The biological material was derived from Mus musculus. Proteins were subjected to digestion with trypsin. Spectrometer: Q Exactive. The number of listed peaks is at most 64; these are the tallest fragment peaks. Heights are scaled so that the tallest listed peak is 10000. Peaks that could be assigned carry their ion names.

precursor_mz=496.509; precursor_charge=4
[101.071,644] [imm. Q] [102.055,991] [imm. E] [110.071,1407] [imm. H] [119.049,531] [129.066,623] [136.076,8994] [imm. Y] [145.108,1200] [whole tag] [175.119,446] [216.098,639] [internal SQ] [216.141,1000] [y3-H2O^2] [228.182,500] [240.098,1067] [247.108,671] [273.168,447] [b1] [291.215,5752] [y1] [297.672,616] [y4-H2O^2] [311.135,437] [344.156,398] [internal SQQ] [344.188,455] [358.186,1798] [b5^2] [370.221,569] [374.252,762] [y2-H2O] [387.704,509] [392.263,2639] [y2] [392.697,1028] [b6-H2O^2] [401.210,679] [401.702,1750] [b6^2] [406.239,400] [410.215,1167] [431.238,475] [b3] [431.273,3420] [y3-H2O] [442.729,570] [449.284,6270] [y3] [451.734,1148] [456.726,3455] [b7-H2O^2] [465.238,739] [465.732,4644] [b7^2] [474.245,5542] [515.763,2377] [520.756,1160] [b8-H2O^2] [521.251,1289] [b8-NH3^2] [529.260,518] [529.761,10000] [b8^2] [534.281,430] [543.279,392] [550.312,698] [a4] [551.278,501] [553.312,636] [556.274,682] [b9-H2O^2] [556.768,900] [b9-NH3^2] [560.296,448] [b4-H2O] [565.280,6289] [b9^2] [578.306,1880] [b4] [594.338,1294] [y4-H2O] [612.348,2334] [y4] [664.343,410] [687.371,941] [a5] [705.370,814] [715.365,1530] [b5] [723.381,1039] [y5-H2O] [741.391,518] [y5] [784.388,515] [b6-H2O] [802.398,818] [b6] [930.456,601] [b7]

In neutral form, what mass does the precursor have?
Taking the proton mass 1.00728 off the m/z and then multiplying by 4 gives 1982.007 Da.

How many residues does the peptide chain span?
Its length is 15 residues.

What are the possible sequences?
[iTRAQ4plex]-QGTFHSQQALEYGTK[iTRAQ4plex], 0.99

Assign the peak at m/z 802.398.
m/z 802.398 is identified as b6, representing the first 6 residues (QGTFHS), charge 1+.

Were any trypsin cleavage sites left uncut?
Count: 0.